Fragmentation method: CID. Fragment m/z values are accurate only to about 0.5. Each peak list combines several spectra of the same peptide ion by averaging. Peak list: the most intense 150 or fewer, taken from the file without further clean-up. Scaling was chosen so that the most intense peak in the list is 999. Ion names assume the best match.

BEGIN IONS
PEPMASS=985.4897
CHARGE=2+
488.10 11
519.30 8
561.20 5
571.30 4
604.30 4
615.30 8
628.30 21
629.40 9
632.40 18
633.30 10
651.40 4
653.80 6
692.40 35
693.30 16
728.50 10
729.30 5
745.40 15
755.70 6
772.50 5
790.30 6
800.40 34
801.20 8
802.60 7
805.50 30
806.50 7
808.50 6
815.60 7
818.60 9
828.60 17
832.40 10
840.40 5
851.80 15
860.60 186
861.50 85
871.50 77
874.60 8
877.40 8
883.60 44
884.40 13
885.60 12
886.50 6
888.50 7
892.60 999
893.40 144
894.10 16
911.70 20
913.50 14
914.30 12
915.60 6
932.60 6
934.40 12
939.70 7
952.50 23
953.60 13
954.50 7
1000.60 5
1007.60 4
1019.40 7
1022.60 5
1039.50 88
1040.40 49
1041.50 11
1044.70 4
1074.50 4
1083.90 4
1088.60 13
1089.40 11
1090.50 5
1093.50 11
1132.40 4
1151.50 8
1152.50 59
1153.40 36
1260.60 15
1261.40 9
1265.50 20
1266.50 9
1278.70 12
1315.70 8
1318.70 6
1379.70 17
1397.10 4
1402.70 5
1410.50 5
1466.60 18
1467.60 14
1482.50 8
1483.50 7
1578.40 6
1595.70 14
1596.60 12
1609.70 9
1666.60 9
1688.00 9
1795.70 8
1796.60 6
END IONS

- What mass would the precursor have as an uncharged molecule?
  1968.965 Da, which is the difference m/z − 1.00728 multiplied by 2.

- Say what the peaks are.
    692.40 y6
  805.50 y7
  952.50 y8
  1039.50 y9
  1152.50 y10
  892.60 y16^2+
  883.60 y16-H2O^2+
  800.40 b8-H2O
  693.30 y6 M+1
  806.50 y7 M+1
  953.60 y8 M+1
  1040.40 y9 M+1
  1153.40 y10 M+1

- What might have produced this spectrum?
  SVPGYSNIISM(ox)IGM(ox)LAER
How sure: 99%